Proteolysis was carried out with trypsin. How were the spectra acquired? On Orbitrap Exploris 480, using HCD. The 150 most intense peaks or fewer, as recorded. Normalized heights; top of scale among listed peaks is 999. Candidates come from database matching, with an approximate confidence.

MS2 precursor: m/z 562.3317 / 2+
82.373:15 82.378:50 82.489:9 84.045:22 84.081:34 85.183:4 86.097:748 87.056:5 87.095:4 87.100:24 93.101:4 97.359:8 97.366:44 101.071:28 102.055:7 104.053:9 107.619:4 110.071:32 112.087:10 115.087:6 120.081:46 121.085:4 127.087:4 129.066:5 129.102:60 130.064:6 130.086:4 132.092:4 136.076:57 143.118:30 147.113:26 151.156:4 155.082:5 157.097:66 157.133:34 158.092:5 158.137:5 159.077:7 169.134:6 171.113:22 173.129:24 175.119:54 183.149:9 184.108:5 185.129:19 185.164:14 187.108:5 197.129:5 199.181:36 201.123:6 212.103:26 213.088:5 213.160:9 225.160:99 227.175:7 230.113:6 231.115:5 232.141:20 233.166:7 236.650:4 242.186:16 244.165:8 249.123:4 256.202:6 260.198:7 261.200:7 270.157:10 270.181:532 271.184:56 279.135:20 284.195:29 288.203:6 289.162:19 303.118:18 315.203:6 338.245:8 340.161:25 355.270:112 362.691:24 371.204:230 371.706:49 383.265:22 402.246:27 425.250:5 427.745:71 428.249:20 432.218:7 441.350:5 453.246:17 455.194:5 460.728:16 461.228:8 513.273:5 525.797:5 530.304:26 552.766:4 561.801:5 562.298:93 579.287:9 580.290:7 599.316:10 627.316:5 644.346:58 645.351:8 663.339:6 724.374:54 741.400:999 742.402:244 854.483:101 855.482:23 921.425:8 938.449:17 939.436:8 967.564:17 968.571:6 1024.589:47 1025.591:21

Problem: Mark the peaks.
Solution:
imm Q-NH3: 84.045
imm L/I: 86.097
imm N: 87.056
imm L/I+i: 87.100
imm Q: 101.071
imm R-NH3: 112.087
a2: 129.102
int GL-CO: 143.118
b2: 157.097
y1-NH3: 158.092
int GL: 171.113
y1: 175.119
int PN-CO: 184.108
int LL-CO: 199.181
int PN: 212.103
int LL: 227.175
a3: 242.186
b3: 270.181
b3+i: 271.184
int GLL: 284.195
y2: 289.162
int PNQ: 340.161
a4: 355.270
y6-NH3(2+): 362.691
y6(2+): 371.204
y6(2+)+i: 371.706
b4: 383.265
y3: 402.246
y7(2+): 427.745
y7(2+)+i: 428.249
int LPNQ: 453.246
y4-NH3: 513.273
y4: 530.304
y5-NH3: 627.316
y5: 644.346
y5+i: 645.351
y6-NH3: 724.374
y6: 741.400
y6+i: 742.402
y7: 854.483
y7+i: 855.482
y8: 967.564
y8+i: 968.571
y9: 1024.589
y9+i: 1025.591

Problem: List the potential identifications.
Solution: VGLLPNQINR, probability 99%